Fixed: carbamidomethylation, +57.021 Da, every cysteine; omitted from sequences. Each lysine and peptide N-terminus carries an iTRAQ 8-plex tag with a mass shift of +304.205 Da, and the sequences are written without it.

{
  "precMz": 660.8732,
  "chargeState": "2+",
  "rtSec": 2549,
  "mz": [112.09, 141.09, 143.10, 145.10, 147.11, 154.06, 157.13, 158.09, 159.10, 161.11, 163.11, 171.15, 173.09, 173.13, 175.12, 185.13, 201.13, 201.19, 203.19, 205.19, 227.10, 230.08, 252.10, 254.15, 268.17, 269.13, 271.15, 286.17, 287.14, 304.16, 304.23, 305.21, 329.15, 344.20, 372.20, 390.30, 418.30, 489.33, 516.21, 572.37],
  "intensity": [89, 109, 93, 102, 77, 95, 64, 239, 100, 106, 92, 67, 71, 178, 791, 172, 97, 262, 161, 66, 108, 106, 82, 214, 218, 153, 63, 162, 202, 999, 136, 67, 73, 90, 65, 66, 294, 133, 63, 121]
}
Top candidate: LATVVNDER
Est. probability: 0.99
Monoisotopic mass: 1319.7352 Da | Share of listed intensity explained: 56% | Cleavages seen: 4 of 8 | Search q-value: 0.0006 | Protein match: Pre-mRNA-splicing factor SYF1 (Xab2, Q99PK0) | Residues: 200-208 | Observed mass: 1319.732 Da
Ions assigned: {"304.16": "y2", "175.12": "y1", "418.30": "b1", "158.09": "y1-NH3", "287.14": "y2-NH3", "173.13": "int(TV-CO)", "489.33": "b2", "572.37": "b3-H2O", "230.08": "int(ND)", "201.13": "int(TV)", "112.09": "immonium R-NH3", "329.15": "int(VND)", "173.09": "int(AT)", "305.21": "cleaved tag", "390.30": "a1", "516.21": "y4-NH3"}

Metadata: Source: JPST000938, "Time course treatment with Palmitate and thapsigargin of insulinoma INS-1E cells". The sample was prepared from Rattus rattus. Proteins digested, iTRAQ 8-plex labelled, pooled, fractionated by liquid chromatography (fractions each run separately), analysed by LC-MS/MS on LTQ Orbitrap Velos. Recorded for this sample: material: INS-1E insulinoma cells; strain: INS-1E. Peptides were produced with trypsin as the protease. The measurements used LTQ Orbitrap Velos as the mass spectrometer and HCD for fragmentation.